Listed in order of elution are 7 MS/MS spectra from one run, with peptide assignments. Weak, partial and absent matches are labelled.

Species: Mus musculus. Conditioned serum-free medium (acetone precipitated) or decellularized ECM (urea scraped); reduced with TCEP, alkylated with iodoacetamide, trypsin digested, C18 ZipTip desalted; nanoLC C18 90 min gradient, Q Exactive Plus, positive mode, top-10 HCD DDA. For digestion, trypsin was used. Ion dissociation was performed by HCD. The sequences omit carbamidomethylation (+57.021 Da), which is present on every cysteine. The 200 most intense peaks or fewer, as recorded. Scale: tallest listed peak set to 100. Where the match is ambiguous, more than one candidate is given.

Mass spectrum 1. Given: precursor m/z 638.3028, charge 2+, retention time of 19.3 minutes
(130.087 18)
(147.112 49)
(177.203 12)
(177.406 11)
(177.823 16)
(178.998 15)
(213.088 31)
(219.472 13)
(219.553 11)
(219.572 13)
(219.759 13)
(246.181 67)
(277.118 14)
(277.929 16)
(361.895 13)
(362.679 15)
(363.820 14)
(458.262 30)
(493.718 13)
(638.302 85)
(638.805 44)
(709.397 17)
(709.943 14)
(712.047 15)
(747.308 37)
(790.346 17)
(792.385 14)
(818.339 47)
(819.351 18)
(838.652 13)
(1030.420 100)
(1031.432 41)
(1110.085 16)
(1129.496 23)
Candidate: RACGCAAAPDVK
Assignment confidence: fairly confident
Calculated mass: 1274.5860 Da
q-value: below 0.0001
Assignments: 147.112 y1, 246.181 y2, 458.262 y4, 747.308 b7, 818.339 b8, 1030.420 b10, 1129.496 b11, 130.087 y1-NH3, 790.346 a8, 638.302 precursor^2, 213.088 internal PD, 638.805 precursor^2+i, 1031.432 b10+i

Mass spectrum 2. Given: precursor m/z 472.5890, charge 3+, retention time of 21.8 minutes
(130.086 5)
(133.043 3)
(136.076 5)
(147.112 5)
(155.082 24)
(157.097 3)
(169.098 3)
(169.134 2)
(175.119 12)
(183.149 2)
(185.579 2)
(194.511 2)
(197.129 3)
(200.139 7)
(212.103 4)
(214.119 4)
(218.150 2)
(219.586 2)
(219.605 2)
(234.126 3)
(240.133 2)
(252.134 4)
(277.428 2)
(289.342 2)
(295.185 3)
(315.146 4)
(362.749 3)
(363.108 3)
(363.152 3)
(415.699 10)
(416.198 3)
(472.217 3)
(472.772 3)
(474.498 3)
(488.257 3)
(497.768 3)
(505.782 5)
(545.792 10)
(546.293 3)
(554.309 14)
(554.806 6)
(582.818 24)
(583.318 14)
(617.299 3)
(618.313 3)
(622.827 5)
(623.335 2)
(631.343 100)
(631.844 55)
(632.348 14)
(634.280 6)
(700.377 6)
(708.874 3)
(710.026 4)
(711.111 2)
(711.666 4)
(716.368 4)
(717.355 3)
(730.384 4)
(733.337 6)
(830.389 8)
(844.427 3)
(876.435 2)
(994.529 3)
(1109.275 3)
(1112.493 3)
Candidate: GPPGPPGRPGNSGIR
Assignment confidence: fairly confident
Calculated mass: 1414.7429 Da
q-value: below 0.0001
Assignments: 175.119 y1, 700.377 y7, 505.782 y10^2, 554.309 y11^2, 582.818 y12^2, 631.343 y13^2, 155.082 b2, 252.134 b3, 545.792 y11-NH3^2, 622.827 y13-NH3^2, 234.126 b3-H2O, 546.293 y11-NH3^2+i, 554.806 y11^2+i, 583.318 y12^2+i, 623.335 y13-NH3^2+i, 631.844 y13^2+i, 632.348 y13^2+2i

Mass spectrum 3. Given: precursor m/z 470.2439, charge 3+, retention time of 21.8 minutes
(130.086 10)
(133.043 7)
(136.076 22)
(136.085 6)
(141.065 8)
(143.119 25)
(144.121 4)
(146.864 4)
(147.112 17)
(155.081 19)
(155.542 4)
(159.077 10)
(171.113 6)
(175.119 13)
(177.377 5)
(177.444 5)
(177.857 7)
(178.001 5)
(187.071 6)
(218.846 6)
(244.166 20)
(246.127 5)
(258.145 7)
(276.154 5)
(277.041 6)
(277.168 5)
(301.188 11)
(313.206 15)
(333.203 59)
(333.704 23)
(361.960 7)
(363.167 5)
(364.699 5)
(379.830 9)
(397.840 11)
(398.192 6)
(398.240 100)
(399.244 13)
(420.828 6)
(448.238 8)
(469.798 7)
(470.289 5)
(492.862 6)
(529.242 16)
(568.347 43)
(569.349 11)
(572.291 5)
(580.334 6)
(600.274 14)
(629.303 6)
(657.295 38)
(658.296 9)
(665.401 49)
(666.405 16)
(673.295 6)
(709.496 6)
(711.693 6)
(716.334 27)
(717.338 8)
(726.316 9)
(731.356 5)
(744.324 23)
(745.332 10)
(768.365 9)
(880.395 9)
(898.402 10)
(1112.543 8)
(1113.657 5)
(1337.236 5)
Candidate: GERGEAGSPGIPGPK
Assignment confidence: confident
Calculated mass: 1407.7106 Da
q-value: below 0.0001
Assignments: 147.112 y1, 244.166 y2, 301.188 y3, 398.240 y4, 568.347 y6, 665.401 y7, 333.203 y7^2, 187.071 b2, 529.242 b5, 600.274 b6, 657.295 b7, 744.324 b8, 898.402 b10, 130.086 y1-NH3, 726.316 b8-H2O, 880.395 b10-H2O, 159.077 a2, 629.303 a7, 716.334 a8, 143.119 internal GI-CO, 155.081 internal PG, 171.113 internal GI, 144.121 internal GI-CO+i, 333.704 y7^2+i, 399.244 y4+i, 569.349 y6+i, 658.296 b7+i, 666.405 y7+i, 717.338 a8+i, 745.332 b8+i

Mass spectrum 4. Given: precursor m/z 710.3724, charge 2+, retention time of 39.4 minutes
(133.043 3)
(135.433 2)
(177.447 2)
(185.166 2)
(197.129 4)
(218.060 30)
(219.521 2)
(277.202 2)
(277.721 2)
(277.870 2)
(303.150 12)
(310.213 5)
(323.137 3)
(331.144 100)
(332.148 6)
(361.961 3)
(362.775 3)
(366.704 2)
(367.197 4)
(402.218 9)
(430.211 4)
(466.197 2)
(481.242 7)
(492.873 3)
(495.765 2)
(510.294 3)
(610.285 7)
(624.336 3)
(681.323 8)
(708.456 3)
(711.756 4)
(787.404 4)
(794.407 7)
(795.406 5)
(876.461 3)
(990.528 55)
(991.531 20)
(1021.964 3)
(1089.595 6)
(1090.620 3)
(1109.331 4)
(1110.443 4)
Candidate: GLCVKGM(+15.99)LCPLR
Assignment confidence: tentative
Assignments: 990.528 y8, 495.765 y8^2, 1089.595 y9, 331.144 b3, 430.211 b4, 303.150 a3, 402.218 a4, 133.043 immonium C(cam), 332.148 b3+i, 991.531 y8+i

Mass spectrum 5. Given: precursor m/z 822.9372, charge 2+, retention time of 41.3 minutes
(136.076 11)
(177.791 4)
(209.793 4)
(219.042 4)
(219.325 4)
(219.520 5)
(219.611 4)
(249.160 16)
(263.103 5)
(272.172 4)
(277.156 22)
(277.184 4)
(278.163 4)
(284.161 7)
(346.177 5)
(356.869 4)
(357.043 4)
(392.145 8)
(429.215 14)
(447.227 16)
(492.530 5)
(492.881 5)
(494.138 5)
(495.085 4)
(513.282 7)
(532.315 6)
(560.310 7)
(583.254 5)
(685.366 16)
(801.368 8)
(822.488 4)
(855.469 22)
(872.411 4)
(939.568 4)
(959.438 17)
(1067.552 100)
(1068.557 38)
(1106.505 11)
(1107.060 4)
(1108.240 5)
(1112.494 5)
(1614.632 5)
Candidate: YLTSIPDGIPANVER
Assignment confidence: fairly confident
Calculated mass: 1643.8519 Da
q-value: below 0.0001
Assignments: 685.366 y6, 855.469 y8, 1067.552 y10, 277.156 b2, 447.227 b4-H2O, 560.310 b5-H2O, 249.160 a2, 136.076 immonium Y, 1068.557 y10+i

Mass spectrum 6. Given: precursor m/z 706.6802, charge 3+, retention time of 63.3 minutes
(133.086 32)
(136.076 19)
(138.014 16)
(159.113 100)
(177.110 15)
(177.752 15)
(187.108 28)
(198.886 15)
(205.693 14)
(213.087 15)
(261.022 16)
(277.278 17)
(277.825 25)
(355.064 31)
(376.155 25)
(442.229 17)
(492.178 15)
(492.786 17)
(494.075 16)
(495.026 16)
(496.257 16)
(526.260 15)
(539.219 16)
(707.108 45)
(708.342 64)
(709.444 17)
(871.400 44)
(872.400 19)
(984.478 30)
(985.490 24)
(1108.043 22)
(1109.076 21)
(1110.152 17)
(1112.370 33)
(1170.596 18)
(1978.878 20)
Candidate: SVSSVDELMSVLYPDYWK
Assignment confidence: fairly confident
Calculated mass: 2117.0027 Da
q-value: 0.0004
Assignments: 496.257 y3, 708.342 y5, 871.400 y6, 984.478 y7, 1170.596 y9, 187.108 b2, 442.229 b5-H2O, 159.113 a2, 213.087 internal PD, 539.219 internal YPDY, 136.076 immonium Y, 872.400 y6+i, 985.490 y7+i

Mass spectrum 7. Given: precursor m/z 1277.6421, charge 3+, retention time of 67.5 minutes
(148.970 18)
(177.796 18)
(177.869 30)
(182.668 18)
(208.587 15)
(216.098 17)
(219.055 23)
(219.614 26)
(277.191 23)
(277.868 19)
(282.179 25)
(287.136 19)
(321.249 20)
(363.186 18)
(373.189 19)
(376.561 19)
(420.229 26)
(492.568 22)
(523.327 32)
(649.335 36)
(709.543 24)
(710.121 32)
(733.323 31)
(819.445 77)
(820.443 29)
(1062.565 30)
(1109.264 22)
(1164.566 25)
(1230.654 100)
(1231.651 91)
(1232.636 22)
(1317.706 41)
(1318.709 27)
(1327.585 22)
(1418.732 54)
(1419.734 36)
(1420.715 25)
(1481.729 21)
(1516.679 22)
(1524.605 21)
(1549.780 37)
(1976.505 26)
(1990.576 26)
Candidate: SQAPEGYFGNIYSTPLALQMLMTSPASGVGLGTACIK
Assignment confidence: fairly confident
Calculated mass: 3829.8729 Da
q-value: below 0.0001
Assignments: 420.229 y3, 649.335 y6, 819.445 y8, 1062.565 y11, 1230.654 y13, 1317.706 y14, 1418.732 y15, 1549.780 y16, 216.098 b2, 287.136 b3, 733.323 b7, 1327.585 b12, 373.189 internal LQM, 523.327 internal PLALQ, 820.443 y8+i, 1231.651 y13+i, 1318.709 y14+i, 1419.734 y15+i